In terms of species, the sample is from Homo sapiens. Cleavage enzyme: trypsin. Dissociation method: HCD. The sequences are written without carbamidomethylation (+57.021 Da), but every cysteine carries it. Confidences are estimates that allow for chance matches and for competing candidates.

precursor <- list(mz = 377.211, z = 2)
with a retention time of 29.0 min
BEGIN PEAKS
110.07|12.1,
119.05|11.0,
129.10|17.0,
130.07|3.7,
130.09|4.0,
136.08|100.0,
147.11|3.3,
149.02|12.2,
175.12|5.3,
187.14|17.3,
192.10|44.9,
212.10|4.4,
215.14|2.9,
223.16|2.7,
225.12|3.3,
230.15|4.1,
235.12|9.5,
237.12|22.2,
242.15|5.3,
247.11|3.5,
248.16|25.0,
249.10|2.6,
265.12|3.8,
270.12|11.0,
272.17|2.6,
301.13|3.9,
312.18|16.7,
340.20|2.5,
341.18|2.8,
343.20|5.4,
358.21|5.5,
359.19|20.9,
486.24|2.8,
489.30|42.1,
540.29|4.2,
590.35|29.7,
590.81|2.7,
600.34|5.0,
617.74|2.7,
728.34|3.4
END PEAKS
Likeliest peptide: YTIQTK
Confidence in the match: fairly high, 95%
Modifications: none
Calculated mass: 752.4069 Da
Explained intensity: 64%
Source protein: Contactin-1 (CNTN1, Q12860)
Position in protein: 637-642
Species: Homo sapiens
Order not fixed by the main ion series: I3-Q4
Fragment ions:
* 147.11 = y_1
* 248.16 = y_2
* 489.30 = y_4
* 590.35 = y_5
* 265.12 = b_2
* 129.10 = y_1-H2O
* 130.09 = y_1-NH3
* 230.15 = y_2-H2O
* 358.21 = y_3-H2O
* 359.19 = y_3-NH3
* 247.11 = b_2-H2O
* 237.12 = a_2
* 187.14 = int TI-CO
* 215.14 = int TI
* 242.15 = int IQ
* 343.20 = int TIQ
* 136.08 = Imm-Y